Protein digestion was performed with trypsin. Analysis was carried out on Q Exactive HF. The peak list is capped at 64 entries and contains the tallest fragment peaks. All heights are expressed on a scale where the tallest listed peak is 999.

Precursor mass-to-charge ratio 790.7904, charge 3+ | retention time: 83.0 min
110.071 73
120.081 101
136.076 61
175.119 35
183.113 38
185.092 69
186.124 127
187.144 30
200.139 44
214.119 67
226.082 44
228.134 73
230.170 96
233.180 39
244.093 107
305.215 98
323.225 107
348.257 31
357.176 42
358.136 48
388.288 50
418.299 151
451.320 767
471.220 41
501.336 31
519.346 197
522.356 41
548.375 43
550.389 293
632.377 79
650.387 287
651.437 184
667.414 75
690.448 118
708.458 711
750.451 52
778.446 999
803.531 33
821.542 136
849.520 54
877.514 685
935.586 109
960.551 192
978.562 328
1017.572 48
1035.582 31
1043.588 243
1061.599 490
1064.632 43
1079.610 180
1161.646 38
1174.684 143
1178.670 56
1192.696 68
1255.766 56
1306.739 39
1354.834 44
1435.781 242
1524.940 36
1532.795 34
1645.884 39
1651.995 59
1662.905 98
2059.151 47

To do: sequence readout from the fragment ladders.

The precursor ion (m/z 790.7904, charge 3+) has a neutral mass of 2369.349 Da.

Starting from water plus a proton (19.018), the y series reads from the C-terminus:
y1 451.320: +432.302 = K(+304.21)
y2 550.389: +99.069 = V
y3 651.437: +101.048 = T
y4 708.458: +57.021 = G
y5 821.542: +113.084 = L/I
y6 935.586: +114.044 = N
y7 1064.632: +129.046 = E
y8 1178.670: +114.038 = N
Last y -> MH+ (whole peptide): 1191.69 = an unassigned stretch

b series, read from the N-terminus, beginning at a proton (1.007):
b1 418.299: +417.292 = L/I with the terminal +304.21
b2 519.346: +101.047 = T
b3 650.387: +131.041 = M
b4 778.446: +128.059 = Q
b5 877.514: +99.068 = V
b6 978.562: +101.048 = T
b7 1079.610: +101.048 = T
b8 1192.696: +113.086 = L/I
b9 1306.739: +114.043 = N
b10 1435.781: +129.042 = E
b12 1662.905: +227.124 = a mass that would fit A + R, or L/I + N, or Q + V

The peptide assignment is (tmtpro)-LTMQVTTLNENLGTVK(tmtpro), for which the calculated mass is 2369.349 Da. The mass differences alone cannot distinguish L from I.

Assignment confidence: 0.99
Fragment ions: {"y1": 451.32, "y2": 550.39, "y3": 651.44, "y4": 708.46, "y5": 821.54, "y6": 935.59, "y7": 1064.63, "y8": 1178.67, "b1": 418.30, "b2": 519.35, "b3": 650.39, "b4": 778.45, "b5": 877.51, "b6": 978.56, "b7": 1079.61, "b8": 1192.70, "b9": 1306.74, "b10": 1435.78, "b12": 1662.91, "y4-18": 690.45, "y5-18": 803.53, "y8-17": 1161.65, "b2-18": 501.34, "b3-18": 632.38, "b6-18": 960.55, "b7-18": 1061.60, "b8-18": 1174.68, "b11-17": 1532.80, "b12-17": 1645.88, "a4": 750.45, "a5": 849.52, "int(QV-28)": 200.14, "int(NE-18)": 226.08, "int(QV)": 228.13, "int(NE)": 244.09, "int(LNE)": 357.18, "int(NEN)": 358.14, "int(LNEN)": 471.22, "cleaved tag": 305.22}